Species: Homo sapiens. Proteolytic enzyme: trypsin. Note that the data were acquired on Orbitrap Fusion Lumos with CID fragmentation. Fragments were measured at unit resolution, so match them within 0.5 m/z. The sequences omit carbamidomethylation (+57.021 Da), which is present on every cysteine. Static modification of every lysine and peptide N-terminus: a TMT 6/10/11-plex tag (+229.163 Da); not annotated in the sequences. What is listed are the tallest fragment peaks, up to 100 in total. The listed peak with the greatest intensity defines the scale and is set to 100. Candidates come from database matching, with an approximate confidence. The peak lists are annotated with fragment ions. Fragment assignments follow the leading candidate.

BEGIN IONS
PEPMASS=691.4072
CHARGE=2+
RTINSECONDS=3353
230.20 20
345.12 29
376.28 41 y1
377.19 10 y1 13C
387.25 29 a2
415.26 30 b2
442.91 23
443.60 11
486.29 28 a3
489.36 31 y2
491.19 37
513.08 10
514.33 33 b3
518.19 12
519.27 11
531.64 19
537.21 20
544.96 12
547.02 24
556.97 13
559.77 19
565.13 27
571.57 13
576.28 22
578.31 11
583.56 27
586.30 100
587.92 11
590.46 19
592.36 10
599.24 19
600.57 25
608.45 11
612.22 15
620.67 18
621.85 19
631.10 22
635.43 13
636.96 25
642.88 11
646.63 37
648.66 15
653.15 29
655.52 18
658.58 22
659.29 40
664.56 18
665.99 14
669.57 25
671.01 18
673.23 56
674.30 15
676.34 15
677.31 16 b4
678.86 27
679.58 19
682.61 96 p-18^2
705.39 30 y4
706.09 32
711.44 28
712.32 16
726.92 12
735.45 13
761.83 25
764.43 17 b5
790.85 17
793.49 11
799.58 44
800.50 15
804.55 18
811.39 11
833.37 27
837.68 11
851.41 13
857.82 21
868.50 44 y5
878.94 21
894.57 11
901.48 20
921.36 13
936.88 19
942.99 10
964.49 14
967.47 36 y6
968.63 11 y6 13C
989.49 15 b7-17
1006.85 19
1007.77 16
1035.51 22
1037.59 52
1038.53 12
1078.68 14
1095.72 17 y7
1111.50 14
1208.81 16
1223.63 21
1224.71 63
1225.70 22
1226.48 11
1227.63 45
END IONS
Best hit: GQVYSELK, 99%
Mods: only the fixed ones | Calculated monoisotopic mass: 1380.8019 Da | Share of listed intensity explained: 21% | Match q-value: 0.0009 | Source protein: DNA dC->dU-editing enzyme APOBEC-3G (APOBEC3G, Q9HC16) | Position in protein: 56-63 | Observed mass: 1380.800 Da